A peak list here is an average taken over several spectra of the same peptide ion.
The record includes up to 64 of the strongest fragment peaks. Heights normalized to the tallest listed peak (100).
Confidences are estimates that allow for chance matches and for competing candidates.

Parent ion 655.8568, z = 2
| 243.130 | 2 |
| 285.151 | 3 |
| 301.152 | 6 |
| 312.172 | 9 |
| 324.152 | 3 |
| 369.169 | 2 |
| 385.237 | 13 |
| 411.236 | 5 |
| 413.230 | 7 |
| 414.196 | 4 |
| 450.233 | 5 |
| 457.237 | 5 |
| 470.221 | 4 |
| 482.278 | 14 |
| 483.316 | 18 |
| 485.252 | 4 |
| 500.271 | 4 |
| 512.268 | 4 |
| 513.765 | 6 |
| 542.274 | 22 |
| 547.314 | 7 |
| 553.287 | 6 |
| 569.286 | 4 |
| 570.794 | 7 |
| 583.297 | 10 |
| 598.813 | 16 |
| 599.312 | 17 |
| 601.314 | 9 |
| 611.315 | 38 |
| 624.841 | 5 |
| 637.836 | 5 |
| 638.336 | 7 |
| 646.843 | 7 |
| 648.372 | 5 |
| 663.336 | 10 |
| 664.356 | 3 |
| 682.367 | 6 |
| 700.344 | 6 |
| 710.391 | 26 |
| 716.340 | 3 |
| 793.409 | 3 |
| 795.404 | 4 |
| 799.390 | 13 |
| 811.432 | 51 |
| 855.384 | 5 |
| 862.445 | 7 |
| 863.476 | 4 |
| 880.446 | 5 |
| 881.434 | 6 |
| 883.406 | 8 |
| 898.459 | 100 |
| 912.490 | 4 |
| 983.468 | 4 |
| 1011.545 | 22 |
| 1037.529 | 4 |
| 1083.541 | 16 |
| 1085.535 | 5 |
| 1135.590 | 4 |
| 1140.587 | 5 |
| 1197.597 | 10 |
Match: LGEISTVEAVHR
P(correct): 0.99
Modified residues: none | Calculated monoisotopic mass: 1309.6990 Da | Share of listed intensity explained: 61% | Residues the ladder does not order: H11-R12
What each peak is: 243.13 int(EI), 312.17 y2, 385.24 a4, 411.24 y3, 413.23 b4, 482.28 y4, 500.27 b5, 570.79 y10^2, 583.30 b6-H2O, 599.31 y11^2, 601.31 b6, 611.32 y5, 646.84 prec-H2O^2, 682.37 b7-H2O, 710.39 y6, 793.41 y7-H2O, 811.43 y7, 880.45 y8-H2O, 881.43 y8-NH3, 898.46 y8, 1011.55 y9, 1140.59 y10, 1197.60 y11

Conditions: Species: Zea mays. Fragmented using CID.